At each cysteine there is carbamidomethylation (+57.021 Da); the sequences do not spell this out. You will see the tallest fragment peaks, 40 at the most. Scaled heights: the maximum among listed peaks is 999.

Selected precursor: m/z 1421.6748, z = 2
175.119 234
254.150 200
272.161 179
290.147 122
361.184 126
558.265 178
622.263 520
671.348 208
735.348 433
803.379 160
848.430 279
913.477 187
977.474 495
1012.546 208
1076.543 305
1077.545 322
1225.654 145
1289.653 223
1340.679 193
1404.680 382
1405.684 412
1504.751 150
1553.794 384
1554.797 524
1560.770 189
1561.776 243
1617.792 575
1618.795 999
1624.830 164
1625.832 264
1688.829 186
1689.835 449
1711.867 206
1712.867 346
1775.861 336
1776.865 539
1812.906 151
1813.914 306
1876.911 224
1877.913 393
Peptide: LASLSSEDYTSAGGVDNVVEIINM(+15.99)ADR, probability 0.99
Mods: oxidation on M24 | Theoretical neutral mass: 2841.3338 Da | Bond coverage: 17 of 26 | Measured neutral mass: 2841.335 Da
Assignments: y1 175.119, b3-H2O 254.150, b3 272.161, y2 290.147, y3 361.184, y5-CH4SO 558.265, y5 622.263, y6-CH4SO 671.348, y6 735.348, b8 803.379, y7 848.430, y8-CH4SO 913.477, y8 977.474, y9-CH4SO 1012.546, y9 1076.543, y9 13C 1077.545, y11-CH4SO 1225.654, y11 1289.653, y12-CH4SO 1340.679, y12 1404.680, y12 13C 1405.684, y15-CH4SO 1553.794, y15-CH4SO 13C 1554.797, y14 1560.770, y14 13C 1561.776, y15 1617.792, y15 13C 1618.795, y16-CH4SO 1624.830, y16-CH4SO 13C 1625.832, y16 1688.829, y17-CH4SO 1711.867, y17-CH4SO 13C 1712.867, y17 1775.861, y17 13C 1776.865, y18-CH4SO 1812.906, y18-CH4SO 13C 1813.914, y18 1876.911, y18 13C 1877.913

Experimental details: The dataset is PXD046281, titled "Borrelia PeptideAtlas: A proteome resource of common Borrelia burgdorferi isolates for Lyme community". The material is from Borreliella burgdorferi. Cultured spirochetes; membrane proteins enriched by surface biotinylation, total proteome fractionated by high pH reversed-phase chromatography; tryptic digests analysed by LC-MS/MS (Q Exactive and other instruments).